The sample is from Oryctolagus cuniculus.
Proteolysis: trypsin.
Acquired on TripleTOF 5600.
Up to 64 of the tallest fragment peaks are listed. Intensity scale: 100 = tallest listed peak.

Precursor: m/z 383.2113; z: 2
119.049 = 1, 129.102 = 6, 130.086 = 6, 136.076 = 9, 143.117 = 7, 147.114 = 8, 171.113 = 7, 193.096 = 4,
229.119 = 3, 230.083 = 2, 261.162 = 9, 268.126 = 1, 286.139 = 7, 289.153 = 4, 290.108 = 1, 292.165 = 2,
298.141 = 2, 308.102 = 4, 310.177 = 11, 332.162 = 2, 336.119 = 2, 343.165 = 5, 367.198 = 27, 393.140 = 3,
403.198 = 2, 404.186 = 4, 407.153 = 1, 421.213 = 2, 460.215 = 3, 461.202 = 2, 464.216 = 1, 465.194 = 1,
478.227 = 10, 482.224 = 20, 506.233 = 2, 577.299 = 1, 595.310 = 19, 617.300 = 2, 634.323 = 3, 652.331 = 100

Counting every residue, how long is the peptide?
The peptide is 7 residues long.

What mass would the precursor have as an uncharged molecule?
764.408 Da, calculated as (m/z − 1.00728) × 2.

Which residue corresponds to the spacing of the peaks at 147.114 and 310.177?
That is a gap of 163.063, so it matches tyrosine (Y) (residue mass 163.063).

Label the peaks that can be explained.
y1-H2O at 129.102; y1-NH3 at 130.086; Imm-Y at 136.076; a2 at 143.117; y1 at 147.114; b2 at 171.113; internal LD at 229.119; internal GLD at 286.139; y5-H2O++ at 289.153; y2-H2O at 292.165; y2 at 310.177; internal DGY at 336.119; internal GLDG at 343.165; y3 at 367.198; y4-H2O at 464.216; y4-NH3 at 465.194; y4 at 482.224; y5-H2O at 577.299; y5 at 595.310; y6-H2O at 634.323; y6 at 652.331

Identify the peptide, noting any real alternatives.
LGLDGYK
Match probability: 99%

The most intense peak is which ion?
You are looking at y6 at m/z 652.331, which corresponds to the last 6 residues (GLDGYK), charge 1+.

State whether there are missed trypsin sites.
Zero missed sites.